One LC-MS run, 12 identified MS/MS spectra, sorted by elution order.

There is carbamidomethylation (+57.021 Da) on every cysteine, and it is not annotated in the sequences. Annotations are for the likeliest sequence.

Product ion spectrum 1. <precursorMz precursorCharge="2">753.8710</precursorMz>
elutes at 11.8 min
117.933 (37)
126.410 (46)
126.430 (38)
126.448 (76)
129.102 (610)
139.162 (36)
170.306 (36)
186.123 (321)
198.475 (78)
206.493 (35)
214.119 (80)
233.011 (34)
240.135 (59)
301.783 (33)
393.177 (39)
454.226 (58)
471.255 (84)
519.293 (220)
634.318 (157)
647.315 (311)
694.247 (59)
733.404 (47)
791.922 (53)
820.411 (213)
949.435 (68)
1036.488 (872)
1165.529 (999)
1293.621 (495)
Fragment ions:
- 519.293: y5
- 634.318: y6
- 820.411: y8
- 1036.488: y10
- 1165.529: y11
- 1293.621: y12
- 647.315: y12(2+)
- 214.119: b2
- 471.255: b4
- 454.226: b4-NH3
- 186.123: a2
Top candidate: NVKESESVDISGSR 0.90
Molecular formula: C60H103N19O26
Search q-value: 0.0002
Protein match: non-specific serine/threonine protein kinase (SMACR_02481, A0A8S8ZI17)
Protein's organism: Sordaria macrospora

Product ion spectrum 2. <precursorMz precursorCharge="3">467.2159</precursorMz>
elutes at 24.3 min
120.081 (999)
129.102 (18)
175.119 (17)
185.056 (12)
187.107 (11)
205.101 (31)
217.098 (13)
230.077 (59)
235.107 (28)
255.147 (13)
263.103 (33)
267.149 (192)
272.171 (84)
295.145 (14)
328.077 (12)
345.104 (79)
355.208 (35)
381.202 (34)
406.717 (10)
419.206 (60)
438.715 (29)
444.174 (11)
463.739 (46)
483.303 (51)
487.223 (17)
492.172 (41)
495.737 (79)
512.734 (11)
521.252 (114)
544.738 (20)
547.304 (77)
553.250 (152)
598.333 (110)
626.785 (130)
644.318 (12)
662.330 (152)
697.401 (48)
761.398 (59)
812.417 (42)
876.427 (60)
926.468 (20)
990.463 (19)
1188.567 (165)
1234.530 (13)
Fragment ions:
- 175.119: y1
- 272.171: y2
- 419.206: y3
- 547.304: y4
- 662.330: y5
- 761.398: y6
- 381.202: y6(2+)
- 876.427: y7
- 438.715: y7(2+)
- 990.463: y8
- 495.737: y8(2+)
- 553.250: y9(2+)
- 626.785: y10(2+)
- 295.145: b2
- 255.147: y2-NH3
- 355.208: y3-CH4SO
- 483.303: y4-CH4SO
- 598.333: y5-CH4SO
- 644.318: y5-H2O
- 697.401: y6-CH4SO
- 406.717: y7-CH4SO(2+)
- 926.468: y8-CH4SO
- 463.739: y8-CH4SO(2+)
- 487.223: y8-NH3(2+)
- 521.252: y9-CH4SO(2+)
- 544.738: y9-NH3(2+)
- 1188.567: y10-CH4SO
- 267.149: a2
- 230.077: internal DN
- 235.107: internal FD-CO
- 263.103: internal FD
- 345.104: internal DND
- 444.174: internal DNDV
- 492.172: internal FDND
- 120.081: Imm-F
Top candidate: FFDNDVDKM(ox)PR 0.99
Molecular formula: C61H90N16O20S
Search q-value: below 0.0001
Protein match: glucosamine-6-phosphate deaminase (SMACR_03835, A0A8S8ZHP8)
Protein's organism: Sordaria macrospora

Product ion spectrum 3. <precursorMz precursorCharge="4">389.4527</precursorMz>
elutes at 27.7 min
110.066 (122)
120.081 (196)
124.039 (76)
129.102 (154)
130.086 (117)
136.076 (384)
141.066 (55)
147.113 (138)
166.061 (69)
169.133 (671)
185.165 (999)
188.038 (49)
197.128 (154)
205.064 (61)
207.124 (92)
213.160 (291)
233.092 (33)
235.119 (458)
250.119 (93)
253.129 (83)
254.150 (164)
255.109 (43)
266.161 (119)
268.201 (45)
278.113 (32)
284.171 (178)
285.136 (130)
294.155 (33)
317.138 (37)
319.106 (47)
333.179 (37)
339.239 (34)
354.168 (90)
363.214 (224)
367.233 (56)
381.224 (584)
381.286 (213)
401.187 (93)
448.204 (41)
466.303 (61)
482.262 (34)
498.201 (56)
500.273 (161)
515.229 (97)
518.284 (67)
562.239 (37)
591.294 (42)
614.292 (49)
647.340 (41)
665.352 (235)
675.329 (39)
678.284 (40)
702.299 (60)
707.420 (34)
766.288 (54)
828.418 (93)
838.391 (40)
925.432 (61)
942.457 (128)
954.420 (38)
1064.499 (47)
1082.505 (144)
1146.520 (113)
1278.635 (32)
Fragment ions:
- 147.113: y1
- 284.171: y2
- 381.224: y3
- 518.284: y4
- 665.352: y5
- 333.179: y5(2+)
- 828.418: y6
- 942.457: y7
- 1146.520: y9
- 213.160: b2
- 466.303: b5
- 129.102: y1-H2O
- 130.086: y1-NH3
- 266.161: y2-H2O
- 363.214: y3-H2O
- 500.273: y4-H2O
- 925.432: y7-NH3
- 1278.635: y11-CH4SO
- 185.165: a2
- 169.133: internal VP-CO
- 197.128: internal VP
- 205.064: internal GM(ox)
- 207.124: internal HP-CO
- 235.119: internal HP
- 250.119: internal NY-CO
- 254.150: internal PVG
- 278.113: internal NY
- 285.136: internal FH
- 319.106: internal GM(ox)N
- 401.187: internal PVGM(ox)
- 515.229: internal PVGM(ox)N
- 562.239: internal NYFH
- 120.081: Imm-F
- 136.076: Imm-Y
Top candidate: IVPVGM(ox)NYFHPHK 0.99
Molecular formula: C73H107N19O17S
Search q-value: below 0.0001
Protein match: Phospholipid/glycerol acyltransferase domain-containing protein (SMACR_07913, A0A8S8ZN72)
Protein's organism: Sordaria macrospora

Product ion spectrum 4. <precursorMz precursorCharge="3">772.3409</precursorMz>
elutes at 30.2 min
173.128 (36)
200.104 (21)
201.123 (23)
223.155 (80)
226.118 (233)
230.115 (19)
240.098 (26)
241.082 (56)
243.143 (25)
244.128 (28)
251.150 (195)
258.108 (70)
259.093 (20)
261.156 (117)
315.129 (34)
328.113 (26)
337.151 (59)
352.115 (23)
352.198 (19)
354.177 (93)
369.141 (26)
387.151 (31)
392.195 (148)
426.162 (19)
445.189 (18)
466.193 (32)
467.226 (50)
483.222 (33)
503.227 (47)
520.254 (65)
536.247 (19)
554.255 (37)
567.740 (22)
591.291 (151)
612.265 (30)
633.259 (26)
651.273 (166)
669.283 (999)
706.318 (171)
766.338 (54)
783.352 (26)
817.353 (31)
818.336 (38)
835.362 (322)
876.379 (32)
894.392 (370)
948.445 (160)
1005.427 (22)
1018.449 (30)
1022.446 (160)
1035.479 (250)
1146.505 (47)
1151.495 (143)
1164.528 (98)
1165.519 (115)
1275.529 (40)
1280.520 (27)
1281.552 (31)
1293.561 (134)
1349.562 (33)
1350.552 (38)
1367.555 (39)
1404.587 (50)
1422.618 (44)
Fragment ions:
- 261.156: y2
- 392.195: y3
- 520.254: y4
- 591.291: y5
- 706.318: y6
- 835.362: y7
- 948.445: y8
- 1035.479: y9
- 1164.528: y10
- 1293.561: y11
- 251.150: b2
- 352.198: b3
- 467.226: b4
- 554.255: b5
- 669.283: b6
- 766.338: b7
- 894.392: b8
- 1022.446: b9
- 1151.495: b10
- 1367.555: b12
- 243.143: y2-H2O
- 244.128: y2-NH3
- 503.227: y4-NH3
- 817.353: y7-H2O
- 818.336: y7-NH3
- 1018.449: y9-NH3
- 1146.505: y10-H2O
- 1404.587: y12-NH3
- 536.247: b5-H2O
- 651.273: b6-H2O
- 876.379: b8-H2O
- 1005.427: b9-NH3
- 567.740: b10-NH3(2+)
- 1349.562: b12-H2O
- 1350.552: b12-NH3
- 223.155: a2
- 173.128: internal SL-CO
- 200.104: internal AQ
- 201.123: internal SL
- 226.118: internal PQ
- 230.115: internal QE-CO
- 240.098: internal QE-H2O
- 241.082: internal EE-H2O
- 258.108: internal QE
- 259.093: internal EE
- 315.129: internal DAQ
- 354.177: internal PQQ
- 369.141: internal QEE-H2O
- 387.151: internal QEE
- 445.189: internal SLED
- 483.222: internal PQQE
- 612.265: internal PQQEE
Top candidate: HLTDSDPQQEESLEDAQMNK 0.99
Molecular formula: C93H147N27O40S
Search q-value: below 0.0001
Protein match: Cyclopropane-fatty-acyl-phospholipid synthase (SMACR_07186, A0A8S8ZQI5)
Protein's organism: Sordaria macrospora

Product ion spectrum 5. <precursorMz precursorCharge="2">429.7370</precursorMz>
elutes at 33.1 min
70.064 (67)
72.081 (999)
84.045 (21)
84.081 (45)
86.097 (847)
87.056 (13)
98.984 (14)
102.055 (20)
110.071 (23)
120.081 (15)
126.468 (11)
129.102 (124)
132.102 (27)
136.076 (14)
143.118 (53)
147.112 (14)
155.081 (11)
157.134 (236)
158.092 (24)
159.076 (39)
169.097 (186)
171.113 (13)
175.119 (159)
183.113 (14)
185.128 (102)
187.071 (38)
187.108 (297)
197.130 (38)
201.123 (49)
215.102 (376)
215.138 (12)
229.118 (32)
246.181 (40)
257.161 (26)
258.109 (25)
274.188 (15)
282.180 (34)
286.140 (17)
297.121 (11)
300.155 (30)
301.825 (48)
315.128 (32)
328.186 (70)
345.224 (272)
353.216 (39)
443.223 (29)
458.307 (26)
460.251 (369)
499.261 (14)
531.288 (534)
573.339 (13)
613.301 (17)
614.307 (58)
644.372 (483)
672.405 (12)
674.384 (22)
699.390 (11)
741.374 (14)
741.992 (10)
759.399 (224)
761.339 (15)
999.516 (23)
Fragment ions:
- 175.119: y1
- 274.188: y2
- 345.224: y3
- 460.251: y4
- 531.288: y5
- 644.372: y6
- 759.399: y7
- 215.102: b2
- 328.186: b3
- 158.092: y1-NH3
- 257.161: y2-NH3
- 443.223: y4-NH3
- 187.108: a2
- 143.118: internal AV-CO
- 157.134: internal LA-CO
- 159.076: internal AD-CO
- 171.113: internal AV
- 185.128: internal LA
- 187.071: internal AD
- 201.123: internal DL-CO
- 229.118: internal DL
- 258.109: internal ADA
- 286.140: internal DAV
- 300.155: internal DLA
- 72.081: Imm-V
- 86.097: Imm-L/I
Top candidate: VDLADAVR 0.99
Molecular formula: C36H63N11O13
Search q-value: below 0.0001
Protein match: Transport protein USO1 (SMACR_09359, A0A8S8ZFR5)
Protein's organism: Sordaria macrospora

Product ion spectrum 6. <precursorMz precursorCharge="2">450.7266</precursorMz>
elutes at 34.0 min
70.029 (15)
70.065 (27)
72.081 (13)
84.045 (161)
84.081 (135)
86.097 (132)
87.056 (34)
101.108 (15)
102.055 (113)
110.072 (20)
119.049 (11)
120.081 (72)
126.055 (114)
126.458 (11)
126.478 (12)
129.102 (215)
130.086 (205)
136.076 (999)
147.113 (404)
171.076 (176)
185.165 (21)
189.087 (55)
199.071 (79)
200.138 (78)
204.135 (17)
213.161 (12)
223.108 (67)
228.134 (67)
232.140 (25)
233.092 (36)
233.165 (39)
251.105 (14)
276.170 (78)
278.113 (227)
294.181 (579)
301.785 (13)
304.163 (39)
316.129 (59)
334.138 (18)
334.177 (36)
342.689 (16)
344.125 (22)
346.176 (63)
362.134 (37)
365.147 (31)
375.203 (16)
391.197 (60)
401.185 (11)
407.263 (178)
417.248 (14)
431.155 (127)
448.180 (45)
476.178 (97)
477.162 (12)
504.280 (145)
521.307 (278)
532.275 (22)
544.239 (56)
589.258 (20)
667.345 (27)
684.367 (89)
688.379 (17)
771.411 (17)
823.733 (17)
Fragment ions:
- 147.113: y1
- 294.181: y2
- 407.263: y3
- 521.307: y4
- 684.367: y5
- 342.689: y5(2+)
- 129.102: y1-H2O
- 130.086: y1-NH3
- 276.170: y2-H2O
- 504.280: y4-NH3
- 667.345: y5-NH3
- 334.177: y5-NH3(2+)
- 199.071: b2-H2O
- 362.134: b3-H2O
- 476.178: b4-H2O
- 477.162: b4-NH3
- 589.258: b5-H2O
- 102.055: a1
- 189.087: a2
- 200.138: internal NI-CO
- 228.134: internal NI
- 278.113: internal YN
- 365.147: internal SYN
- 375.203: internal NIF
- 391.197: internal YNI
- 84.045: Imm-E-H2O
- 84.081: Imm-K-NH3
- 86.097: Imm-L/I
- 87.056: Imm-N
- 101.108: Imm-K
- 120.081: Imm-F
- 136.076: Imm-Y
Top candidate: ESYNIFK 0.99
Molecular formula: C42H61N9O13
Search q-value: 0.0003
Protein match: Clustered mitochondria protein homolog (CLU1, A0A8S8ZTN5)
Protein's organism: Sordaria macrospora

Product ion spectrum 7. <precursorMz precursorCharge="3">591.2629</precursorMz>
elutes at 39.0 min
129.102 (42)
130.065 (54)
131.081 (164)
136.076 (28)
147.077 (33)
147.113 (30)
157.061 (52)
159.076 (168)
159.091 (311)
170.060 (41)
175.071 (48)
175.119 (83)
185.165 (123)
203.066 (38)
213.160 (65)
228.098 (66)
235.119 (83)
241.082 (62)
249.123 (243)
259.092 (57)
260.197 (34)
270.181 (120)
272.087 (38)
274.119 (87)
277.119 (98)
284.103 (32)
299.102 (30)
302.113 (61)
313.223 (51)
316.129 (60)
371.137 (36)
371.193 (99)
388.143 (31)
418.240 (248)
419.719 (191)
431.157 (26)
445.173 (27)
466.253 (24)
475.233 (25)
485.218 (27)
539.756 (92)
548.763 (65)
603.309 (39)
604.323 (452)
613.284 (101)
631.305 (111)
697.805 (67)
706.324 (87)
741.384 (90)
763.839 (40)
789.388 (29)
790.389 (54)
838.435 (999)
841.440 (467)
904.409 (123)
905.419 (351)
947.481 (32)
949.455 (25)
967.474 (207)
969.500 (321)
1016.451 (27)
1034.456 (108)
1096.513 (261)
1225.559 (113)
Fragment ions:
- 175.119: y1
- 418.240: y4
- 604.323: y5
- 741.384: y6
- 371.193: y6(2+)
- 838.435: y7
- 419.719: y7(2+)
- 967.474: y8
- 1096.513: y9
- 548.763: y9(2+)
- 1225.559: y10
- 613.284: y10(2+)
- 706.324: y11(2+)
- 763.839: y12(2+)
- 159.076: b2
- 949.455: y8-H2O
- 475.233: y8-H2O(2+)
- 539.756: y9-H2O(2+)
- 697.805: y11-NH3(2+)
- 228.098: b3-H2O
- 131.081: a2
- 147.077: internal SS-CO
- 157.061: internal SS-H2O
- 175.071: internal SS
- 203.066: internal SD
- 235.119: internal PH
- 241.082: internal EE-H2O
- 259.092: internal EE
- 274.119: internal DW-CO
- 302.113: internal DW
- 316.129: internal WE
- 431.157: internal DWE
- 445.173: internal WEE
- 159.091: Imm-W
Top candidate: ASSDWEEEPHWGSVR 0.99
Molecular formula: C77H106N22O27
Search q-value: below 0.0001
Protein match: Uncharacterized protein (SMACR_04676, A0A8S8ZTE4)
Protein's organism: Sordaria macrospora
Probably co-isolated: VLGAPLPETER (2+, m/z 591.33): b2 213.160, b3 270.181, y5 631.305, y7 841.440, y9 969.500

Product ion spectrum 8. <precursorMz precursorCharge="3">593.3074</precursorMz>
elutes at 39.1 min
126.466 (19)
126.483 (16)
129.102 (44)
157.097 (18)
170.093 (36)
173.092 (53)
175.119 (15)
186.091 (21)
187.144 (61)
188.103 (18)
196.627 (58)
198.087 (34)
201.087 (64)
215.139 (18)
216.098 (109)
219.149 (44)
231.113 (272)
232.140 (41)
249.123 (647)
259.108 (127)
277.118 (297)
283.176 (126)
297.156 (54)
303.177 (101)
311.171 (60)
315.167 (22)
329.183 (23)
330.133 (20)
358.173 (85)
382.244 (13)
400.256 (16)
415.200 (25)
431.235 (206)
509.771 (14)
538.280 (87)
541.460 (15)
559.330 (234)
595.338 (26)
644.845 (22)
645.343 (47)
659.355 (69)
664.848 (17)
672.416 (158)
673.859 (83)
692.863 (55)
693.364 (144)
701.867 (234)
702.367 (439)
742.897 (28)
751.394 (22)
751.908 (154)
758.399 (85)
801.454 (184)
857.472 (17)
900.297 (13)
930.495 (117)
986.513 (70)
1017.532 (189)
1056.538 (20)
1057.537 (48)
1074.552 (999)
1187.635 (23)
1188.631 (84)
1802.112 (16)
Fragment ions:
- 175.119: y1
- 232.140: y2
- 303.177: y3
- 431.235: y4
- 559.330: y5
- 672.416: y6
- 801.454: y7
- 930.495: y8
- 1017.532: y9
- 1074.552: y10
- 1187.635: y11
- 644.845: y12(2+)
- 701.867: y14(2+)
- 751.394: y15(2+)
- 277.118: b2
- 1056.538: y10-H2O
- 664.848: y13-NH3(2+)
- 692.863: y14-H2O(2+)
- 259.108: b2-H2O
- 358.173: b3-H2O
- 415.200: b4-H2O
- 249.123: a2
- 129.102: internal VG-CO
- 157.097: internal VG
- 187.144: internal TI-CO
- 198.087: internal GGT-H2O
- 215.139: internal TI
- 216.098: internal GGT
- 315.167: internal VGGT
- 329.183: internal GGTI
Top candidate: EFVGGTIGSEELKQAGR 0.99
Molecular formula: C76H124N22O27
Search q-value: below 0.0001
Protein match: CsbD-like domain-containing protein (SMACR_07519, A0A8S8ZYG0)
Protein's organism: Sordaria macrospora

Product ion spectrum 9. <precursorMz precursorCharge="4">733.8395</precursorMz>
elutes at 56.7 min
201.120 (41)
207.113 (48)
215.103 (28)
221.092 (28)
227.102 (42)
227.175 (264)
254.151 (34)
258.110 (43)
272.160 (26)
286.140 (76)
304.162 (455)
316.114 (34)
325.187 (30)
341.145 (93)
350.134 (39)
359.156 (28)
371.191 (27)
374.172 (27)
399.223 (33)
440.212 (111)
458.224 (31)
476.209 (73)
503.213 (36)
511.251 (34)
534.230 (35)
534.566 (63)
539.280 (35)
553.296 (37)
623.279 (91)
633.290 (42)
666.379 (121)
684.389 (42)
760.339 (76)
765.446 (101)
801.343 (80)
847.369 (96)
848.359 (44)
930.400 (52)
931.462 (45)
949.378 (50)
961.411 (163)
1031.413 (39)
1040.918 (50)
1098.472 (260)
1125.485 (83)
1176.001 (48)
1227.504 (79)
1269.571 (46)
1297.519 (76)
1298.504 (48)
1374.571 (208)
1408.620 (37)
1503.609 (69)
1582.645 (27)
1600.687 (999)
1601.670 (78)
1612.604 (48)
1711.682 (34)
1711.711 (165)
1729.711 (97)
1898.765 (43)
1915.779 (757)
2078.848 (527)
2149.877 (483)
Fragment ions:
- 304.162: y2
- 476.209: y4
- 623.279: y5
- 760.339: y6
- 847.369: y7
- 961.411: y8
- 1098.472: y9
- 1227.504: y10
- 1374.571: y11
- 1503.609: y12
- 1600.687: y13
- 534.230: y13(3+)
- 1729.711: y14
- 1915.779: y16
- 2078.848: y17
- 2149.877: y18
- 227.175: b2
- 684.389: b7
- 1582.645: y13-H2O
- 1711.711: y14-H2O
- 1898.765: y16-NH3
- 949.378: y16-H2O(2+)
- 1031.413: y17-NH3(2+)
- 666.379: b7-H2O
- 765.446: b8-H2O
- 215.103: internal VD
- 221.092: internal YG
- 227.102: internal EP
- 254.151: internal ATV-H2O
- 258.110: internal DAA
- 272.160: internal ATV
- 286.140: internal VDA
- 316.114: internal GEE
- 350.134: internal YGE
- 359.156: internal DAAT
- 374.172: internal PEF
- 399.223: internal LVDA
- 503.213: internal EPEF
- 534.566: y13(3+) isotope
Top candidate: ILVDAATVAYGEEPEFEHNSHFGDER 0.99
Molecular formula: C129H186N34O45
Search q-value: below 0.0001
Protein match: Nudix hydrolase domain-containing protein (SMACR_02994, A0A8S8ZYE7)
Protein's organism: Sordaria macrospora

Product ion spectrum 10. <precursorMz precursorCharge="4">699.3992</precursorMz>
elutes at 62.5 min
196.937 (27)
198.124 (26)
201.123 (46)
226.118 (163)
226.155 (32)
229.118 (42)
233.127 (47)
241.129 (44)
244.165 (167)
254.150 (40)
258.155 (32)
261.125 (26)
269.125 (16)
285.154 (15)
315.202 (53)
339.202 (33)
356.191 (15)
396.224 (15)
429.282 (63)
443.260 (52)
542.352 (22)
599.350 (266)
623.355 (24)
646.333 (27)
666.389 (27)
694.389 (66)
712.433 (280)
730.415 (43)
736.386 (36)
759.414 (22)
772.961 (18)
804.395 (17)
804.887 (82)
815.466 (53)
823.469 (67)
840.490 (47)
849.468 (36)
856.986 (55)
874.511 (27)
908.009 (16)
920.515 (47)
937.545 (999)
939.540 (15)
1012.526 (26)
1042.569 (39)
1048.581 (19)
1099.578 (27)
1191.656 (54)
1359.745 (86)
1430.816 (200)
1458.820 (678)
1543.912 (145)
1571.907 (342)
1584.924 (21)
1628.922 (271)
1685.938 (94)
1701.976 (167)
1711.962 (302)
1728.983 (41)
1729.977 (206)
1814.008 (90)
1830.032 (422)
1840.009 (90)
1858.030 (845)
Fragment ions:
- 244.165: y2
- 315.202: y3
- 443.260: y4
- 599.350: y6
- 712.433: y7
- 840.490: y8
- 937.545: y9
- 258.155: b2
- 646.333: b6
- 759.414: b7
- 1191.656: b10
- 1359.745: b12
- 1458.820: b13
- 1571.907: b14
- 1628.922: b15
- 1729.977: b16
- 1858.030: b17
- 226.155: y2-H2O
- 823.469: y8-NH3
- 920.515: y9-NH3
- 1048.581: y10-NH3
- 241.129: b2-NH3
- 1711.962: b16-H2O
- 1840.009: b17-H2O
- 1430.816: a13
- 1543.912: a14
- 1701.976: a16
- 1830.032: a17
- 198.124: internal QP-CO
- 226.118: internal QP
- 285.154: internal GVQ
- 339.202: internal PQL
- 356.191: internal GVQA
- 396.224: internal PQLG
- 623.355: internal PQLGVQ
Top candidate: TRPGSFLYIRPAVIGTQPQLGVQAPK 0.99
Molecular formula: C128H208N36O34
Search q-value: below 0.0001
Protein match: Branched-chain-amino-acid aminotransferase (SMACR_05595, A0A8S8ZEV9)
Protein's organism: Sordaria macrospora

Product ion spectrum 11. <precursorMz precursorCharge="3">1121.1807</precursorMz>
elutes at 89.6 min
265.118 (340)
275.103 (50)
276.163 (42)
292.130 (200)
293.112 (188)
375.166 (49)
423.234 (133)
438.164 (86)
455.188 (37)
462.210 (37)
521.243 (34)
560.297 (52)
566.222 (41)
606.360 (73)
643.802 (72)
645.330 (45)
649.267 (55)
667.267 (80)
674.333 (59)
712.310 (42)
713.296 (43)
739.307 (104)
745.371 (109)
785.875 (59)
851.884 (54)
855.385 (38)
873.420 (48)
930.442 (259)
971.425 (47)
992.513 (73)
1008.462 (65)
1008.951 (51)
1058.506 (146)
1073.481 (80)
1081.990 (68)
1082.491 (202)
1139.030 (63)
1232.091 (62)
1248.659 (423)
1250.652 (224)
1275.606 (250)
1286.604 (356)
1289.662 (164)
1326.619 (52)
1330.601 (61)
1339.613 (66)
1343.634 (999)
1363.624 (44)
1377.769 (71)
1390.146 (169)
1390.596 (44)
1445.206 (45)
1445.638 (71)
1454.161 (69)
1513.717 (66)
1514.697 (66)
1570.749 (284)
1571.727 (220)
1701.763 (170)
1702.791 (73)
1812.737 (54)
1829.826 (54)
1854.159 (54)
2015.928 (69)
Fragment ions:
- 276.163: y2
- 423.234: y3
- 560.297: y4
- 674.333: y5
- 745.371: y6
- 873.420: y7
- 930.442: y8
- 1058.506: y9
- 1286.604: y11
- 643.802: y11(2+)
- 1343.634: y12
- 1513.717: y14
- 1570.749: y15
- 785.875: y15(2+)
- 1701.763: y16
- 1829.826: y17
- 2015.928: y18
- 1008.462: y18(2+)
- 1081.990: y19(2+)
- 293.112: b2
- 521.243: y9-NH3(2+)
- 1326.619: y12-NH3
- 1073.481: y19-NH3(2+)
- 1330.601: y23-NH3(2+)
- 275.103: b2-H2O
- 438.164: b3-H2O
- 566.222: b4-H2O
- 667.267: b5-H2O
- 1514.697: b11-H2O
- 265.118: a2
- 455.188: internal YYQ
- 462.210: internal FWQ
Top candidate: EYYQTQSWLFWQMGGLGPMQGQANHFTR 0.99
Molecular formula: C153H213N41O42S2
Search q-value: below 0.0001
Protein match: Glutathione S-transferase (SMACR_04477, A0A8S9A1Q6)
Protein's organism: Sordaria macrospora

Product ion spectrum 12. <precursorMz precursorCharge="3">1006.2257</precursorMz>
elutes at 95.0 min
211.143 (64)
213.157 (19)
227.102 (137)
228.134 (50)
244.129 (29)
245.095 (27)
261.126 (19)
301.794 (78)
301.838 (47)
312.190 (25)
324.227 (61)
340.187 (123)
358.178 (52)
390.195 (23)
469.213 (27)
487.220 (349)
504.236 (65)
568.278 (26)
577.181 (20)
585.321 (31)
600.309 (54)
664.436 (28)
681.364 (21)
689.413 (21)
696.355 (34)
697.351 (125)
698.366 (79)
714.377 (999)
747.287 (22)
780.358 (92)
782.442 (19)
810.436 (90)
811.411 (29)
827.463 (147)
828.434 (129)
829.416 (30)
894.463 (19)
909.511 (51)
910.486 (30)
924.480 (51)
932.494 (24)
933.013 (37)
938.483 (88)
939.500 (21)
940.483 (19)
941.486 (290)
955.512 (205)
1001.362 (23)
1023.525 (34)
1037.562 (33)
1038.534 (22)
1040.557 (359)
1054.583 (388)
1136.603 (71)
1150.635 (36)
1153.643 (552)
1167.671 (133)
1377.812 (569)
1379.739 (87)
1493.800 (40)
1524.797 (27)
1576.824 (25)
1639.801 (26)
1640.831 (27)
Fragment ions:
- 390.195: y3
- 504.236: y4
- 827.463: y7
- 955.512: y8
- 1054.583: y9
- 1167.671: y10
- 1377.812: y12
- 689.413: y12(2+)
- 213.157: b2
- 585.321: b5
- 714.377: b6
- 941.486: b8
- 1040.557: b9
- 1153.643: b10
- 1379.739: b12
- 487.220: y4-NH3
- 810.436: y7-NH3
- 938.483: y8-NH3
- 1037.562: y9-NH3
- 1150.635: y10-NH3
- 696.355: b6-H2O
- 697.351: b6-NH3
- 924.480: b8-NH3
- 1023.525: b9-NH3
- 1136.603: b10-NH3
- 681.364: b12-H2O(2+)
- 211.143: internal LP
- 227.102: internal PE
- 228.134: internal NI
- 244.129: internal DK
- 245.095: internal M(ox)P
- 261.126: internal IM(ox)
- 324.227: internal PLL
- 340.187: internal LPE
- 358.178: internal IM(ox)P
- 664.436: internal PLLVQI
Top candidate: LVDKEENIVLPEIM(ox)PLLVQIPINNEK 0.99
Molecular formula: C136H230N32O42S
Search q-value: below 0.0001
Protein match: Importin N-terminal domain-containing protein (SMACR_00993, A0A8S8ZHG6)
Protein's organism: Sordaria macrospora

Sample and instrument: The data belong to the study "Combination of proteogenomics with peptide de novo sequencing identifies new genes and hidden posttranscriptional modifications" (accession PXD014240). Taxon: Sordaria macrospora. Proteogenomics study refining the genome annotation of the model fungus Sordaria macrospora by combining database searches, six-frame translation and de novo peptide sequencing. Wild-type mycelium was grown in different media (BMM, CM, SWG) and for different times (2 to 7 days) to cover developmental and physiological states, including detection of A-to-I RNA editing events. Sample conditions: strain: R19027 (wild type); genotype: wild type; genome: PRJNA391581; material: mycelium; time: 7 days; medium: BMM liquid medium; method: trypsin digestion, pH 8. The digesting enzyme was trypsin.